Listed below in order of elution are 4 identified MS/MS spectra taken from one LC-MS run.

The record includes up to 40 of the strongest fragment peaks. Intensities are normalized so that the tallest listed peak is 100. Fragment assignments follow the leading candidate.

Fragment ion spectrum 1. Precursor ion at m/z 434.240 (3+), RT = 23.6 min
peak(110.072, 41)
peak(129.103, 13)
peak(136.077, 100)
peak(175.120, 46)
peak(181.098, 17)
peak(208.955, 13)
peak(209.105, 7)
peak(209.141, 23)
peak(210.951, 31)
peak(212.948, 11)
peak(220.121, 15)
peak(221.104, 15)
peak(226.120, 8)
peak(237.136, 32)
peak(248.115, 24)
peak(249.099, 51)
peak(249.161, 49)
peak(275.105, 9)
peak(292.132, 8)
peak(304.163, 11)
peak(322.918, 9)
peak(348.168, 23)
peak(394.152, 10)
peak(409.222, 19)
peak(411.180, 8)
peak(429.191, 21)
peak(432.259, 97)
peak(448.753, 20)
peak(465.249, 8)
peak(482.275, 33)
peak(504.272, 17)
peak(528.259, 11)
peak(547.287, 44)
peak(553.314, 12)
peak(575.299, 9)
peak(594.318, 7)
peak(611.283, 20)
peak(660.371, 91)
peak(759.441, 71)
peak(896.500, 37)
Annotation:
y1 +R 175.120
y2 +E 304.163
y3 +K 432.259
y4 +N[Deamidated] 547.287
y5 +I 660.371
y6 +V 759.441
y7 +H 896.500
y7^2 448.753
y9^2 +YQ 594.318
y8-NH3^2 504.272
a2 249.161
int(HV-CO) 209.141
int(HV) 237.136
int(YQ) 292.132
int(YQH) 429.191
int(HVIN[Deamidated]) 465.249
int(YQHV) 528.259
immonium H 110.072
immonium Y 136.077
Proposed peptide: IYQHVIN[Deamidated]KER, high
Modified residues: deamidation on N7
Protein match: CTP synthase 2 (CTPS2, Q9NRF8)
Position in protein: 93-102
Order not fixed by the main ion series: Y2-Q3

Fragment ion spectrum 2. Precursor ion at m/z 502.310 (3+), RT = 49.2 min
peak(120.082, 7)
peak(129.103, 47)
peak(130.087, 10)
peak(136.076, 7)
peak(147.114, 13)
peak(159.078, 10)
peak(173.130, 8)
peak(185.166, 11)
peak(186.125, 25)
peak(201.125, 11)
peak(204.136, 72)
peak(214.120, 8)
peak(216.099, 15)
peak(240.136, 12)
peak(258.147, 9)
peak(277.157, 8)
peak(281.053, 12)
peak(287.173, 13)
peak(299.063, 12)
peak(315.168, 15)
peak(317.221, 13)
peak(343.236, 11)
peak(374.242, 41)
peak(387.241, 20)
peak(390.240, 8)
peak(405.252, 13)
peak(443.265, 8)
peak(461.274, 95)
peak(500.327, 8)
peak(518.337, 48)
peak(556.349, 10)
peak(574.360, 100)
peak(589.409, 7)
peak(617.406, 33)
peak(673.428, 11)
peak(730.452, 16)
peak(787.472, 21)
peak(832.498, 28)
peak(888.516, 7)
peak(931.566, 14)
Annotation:
y1 +K 147.114
y2 +G 204.136
y3 +I 317.221
y4 +G 374.242
y5 +S 461.274
y6 +I 574.360
y7 +V 673.428
y8 +G 730.452
y9 +G 787.472
y10 +T 888.516
b3 +KYI 405.252
b4 +L 518.337
b5 +V 617.406
b8 +TGG 832.498
b9 +V 931.566
y1-H2O 129.103
y1-NH3 130.087
y2-H2O 186.125
y5-H2O 443.265
y6-H2O 556.349
b3-H2O 387.241
b4-H2O 500.327
a5 589.409
int(TG) 159.078
int(VT-CO) 173.130
int(VT) 201.125
int(GGV) 214.120
int(TGG) 216.099
int(VTG-H2O) 240.136
int(VTG) 258.147
int(YI) 277.157
int(VTGG) 315.168
int(YIL) 390.240
immonium Y 136.076
Proposed peptide: KYILVTGGVISGIGK, high
Modified residues: none
Order not fixed by the main ion series: K1-I3

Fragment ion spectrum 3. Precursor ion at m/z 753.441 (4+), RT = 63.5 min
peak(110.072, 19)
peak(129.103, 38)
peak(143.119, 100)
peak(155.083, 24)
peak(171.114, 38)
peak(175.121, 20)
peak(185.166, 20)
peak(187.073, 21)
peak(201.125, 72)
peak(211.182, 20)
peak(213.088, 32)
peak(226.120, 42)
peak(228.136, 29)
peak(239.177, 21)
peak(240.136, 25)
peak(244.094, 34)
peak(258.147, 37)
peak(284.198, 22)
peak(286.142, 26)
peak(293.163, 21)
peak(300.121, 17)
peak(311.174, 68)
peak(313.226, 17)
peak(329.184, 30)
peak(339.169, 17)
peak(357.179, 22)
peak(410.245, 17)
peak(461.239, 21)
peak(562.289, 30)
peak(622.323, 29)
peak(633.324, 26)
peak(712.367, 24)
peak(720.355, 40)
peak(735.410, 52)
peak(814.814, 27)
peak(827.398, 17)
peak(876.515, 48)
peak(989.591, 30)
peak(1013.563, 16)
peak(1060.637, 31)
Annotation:
y7 876.515
y8 +I 989.591
y9 +A 1060.637
y23^3 814.814
b2 +AD 187.073
b3 +G 244.094
b4 +I 357.179
y1-H2O 129.103
b4-H2O 339.169
a4 329.184
Proposed peptide: ADGILVPGGFGIRGTLGKLQAISWARTKK, fairly high
Modified residues: none
Protein match: CTP synthase 2 (CTPS2, Q9NRF8)
Position in protein: 364-392
Order not fixed by the main ion series: A1-D2, L5-V6, P7-Q20, S23-K29

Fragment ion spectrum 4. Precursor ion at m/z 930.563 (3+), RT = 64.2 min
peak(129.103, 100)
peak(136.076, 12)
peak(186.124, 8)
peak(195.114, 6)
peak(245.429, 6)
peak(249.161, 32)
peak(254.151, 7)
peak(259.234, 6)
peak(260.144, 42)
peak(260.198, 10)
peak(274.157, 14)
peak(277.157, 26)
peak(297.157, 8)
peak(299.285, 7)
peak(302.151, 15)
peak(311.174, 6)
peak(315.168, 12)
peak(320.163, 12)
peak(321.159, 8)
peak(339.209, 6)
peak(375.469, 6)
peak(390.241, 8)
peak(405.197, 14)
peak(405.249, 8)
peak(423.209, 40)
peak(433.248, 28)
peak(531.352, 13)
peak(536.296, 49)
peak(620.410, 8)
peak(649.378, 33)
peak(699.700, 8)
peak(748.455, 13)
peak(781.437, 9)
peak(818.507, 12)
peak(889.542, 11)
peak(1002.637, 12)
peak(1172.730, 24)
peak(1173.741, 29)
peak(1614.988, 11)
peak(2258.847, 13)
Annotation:
y2 +LK 260.198
y5 +GTI 531.352
y8 +SSI 818.507
y9 +A 889.542
y10 +I 1002.637
y12 +GI 1172.730
y17 1614.988
b2 +MK 260.144
b3 +Y 423.209
b4 +I 536.296
b5 +L 649.378
b6 +V 748.455
y1-H2O 129.103
b3-H2O 405.197
int(GK) 186.124
int(YI-CO) 249.161
int(YI) 277.157
int(VTGG) 315.168
int(YIL) 390.241
int(KYI) 405.249
immonium Y 136.076
y12 13C 1173.741
Proposed peptide: MKYILVTGGVISGIGKGIIASSIGTILK, fairly high
Modified residues: none
Protein match: CTP synthase 2 (CTPS2, Q9NRF8)
Position in protein: 1-28
Order not fixed by the main ion series: M1-K2, T7-I11, S12-K16, G17-I18, S21-I23, G24-I26, L27-K28

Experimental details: Biological source: Homo sapiens. Digested with trypsin. Fragmentation | HCD.